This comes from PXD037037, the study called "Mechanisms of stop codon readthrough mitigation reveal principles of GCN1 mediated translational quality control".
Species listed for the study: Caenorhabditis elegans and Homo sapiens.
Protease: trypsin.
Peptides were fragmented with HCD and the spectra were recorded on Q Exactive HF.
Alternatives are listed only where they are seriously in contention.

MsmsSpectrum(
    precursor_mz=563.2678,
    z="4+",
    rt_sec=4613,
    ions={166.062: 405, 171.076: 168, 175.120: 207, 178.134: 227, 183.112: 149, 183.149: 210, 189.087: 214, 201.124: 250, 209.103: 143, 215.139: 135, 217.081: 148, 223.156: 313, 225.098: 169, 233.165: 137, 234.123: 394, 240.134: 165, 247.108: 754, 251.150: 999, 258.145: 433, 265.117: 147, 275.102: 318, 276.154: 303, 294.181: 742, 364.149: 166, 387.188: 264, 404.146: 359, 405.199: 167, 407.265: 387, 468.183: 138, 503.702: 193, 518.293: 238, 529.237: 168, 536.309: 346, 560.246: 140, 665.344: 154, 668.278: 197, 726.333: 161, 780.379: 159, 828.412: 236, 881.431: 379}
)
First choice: LHSTAGNHN(+0.98)DAHLTDFIEEK (confidence 0.45) / LHSTAGN(+0.98)HNDAHLTDFIEEK (confidence 0.40) / anything else (confidence 0.15)
Protein: Ferritin (ftn-2, Q9TYS3); Position in protein: 113-132; Taxon: Caenorhabditis elegans
Marked peaks for the leading candidate: 251.150 b2, 258.145 y2-H2O, 881.431 y7, 223.156 a2, 276.154 y2, 387.188 y3-H2O, 529.237 b15^3, 405.199 y3, 364.149 internal TDF, 780.379 y6, 665.344 y5, 560.246 b11^2